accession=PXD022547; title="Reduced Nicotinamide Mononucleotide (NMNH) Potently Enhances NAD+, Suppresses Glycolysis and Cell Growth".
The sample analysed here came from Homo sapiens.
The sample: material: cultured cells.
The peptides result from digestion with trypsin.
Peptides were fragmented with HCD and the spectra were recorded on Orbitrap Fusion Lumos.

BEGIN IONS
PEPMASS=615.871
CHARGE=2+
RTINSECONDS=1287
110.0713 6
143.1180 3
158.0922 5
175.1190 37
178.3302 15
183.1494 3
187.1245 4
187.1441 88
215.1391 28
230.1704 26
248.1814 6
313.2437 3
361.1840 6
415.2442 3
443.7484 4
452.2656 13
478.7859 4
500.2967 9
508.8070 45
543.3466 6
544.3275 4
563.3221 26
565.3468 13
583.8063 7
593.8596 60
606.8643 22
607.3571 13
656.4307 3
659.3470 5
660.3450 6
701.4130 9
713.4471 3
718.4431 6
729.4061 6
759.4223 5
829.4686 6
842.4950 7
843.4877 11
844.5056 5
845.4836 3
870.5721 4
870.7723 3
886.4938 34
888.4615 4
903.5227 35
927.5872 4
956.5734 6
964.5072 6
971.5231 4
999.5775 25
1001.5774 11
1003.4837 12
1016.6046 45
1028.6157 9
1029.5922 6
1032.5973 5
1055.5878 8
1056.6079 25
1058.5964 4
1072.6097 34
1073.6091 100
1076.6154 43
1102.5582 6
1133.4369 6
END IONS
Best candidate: TIIGQK(tmt)GER
Probability: 0.99
PTMs: a TMT 6/10/11-plex tag on K6
Chemical formula: C50[13C]4H96N15[15N]O16
Monoisotopic mass: 1229.7295 Da
Share of listed intensity explained: 51%
Cleavages seen: 7 of 8
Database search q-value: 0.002
Order not shown by the fragments: G4-Q5
Peak annotations: a2+ 187.1441; y7+ 1016.6046; y7++ 508.8070; y1+ 175.1190; y6+ 903.5227; y6-NH3+ 886.4938; b2+ 215.1391; cleaved tag 230.1704; y7-NH3+ 999.5775; p-H2O++ 606.8643; y6++ 452.2656; p-NH3++ 607.3571; y8++ 565.3468; y4-NH3+ 701.4130; y7-NH3++ 500.2967; y4+ 718.4431; y3+ 361.1840; int(GQK(tmt)) 543.3466; y5-NH3+ 829.4686; y1-NH3+ 158.0922; y6-NH3++ 443.7484; b7+ 927.5872; b6+ 870.5721; int(K(tmt)GE) 544.3275; y5-NH3++ 415.2442; int(IGQK(tmt)) 656.4307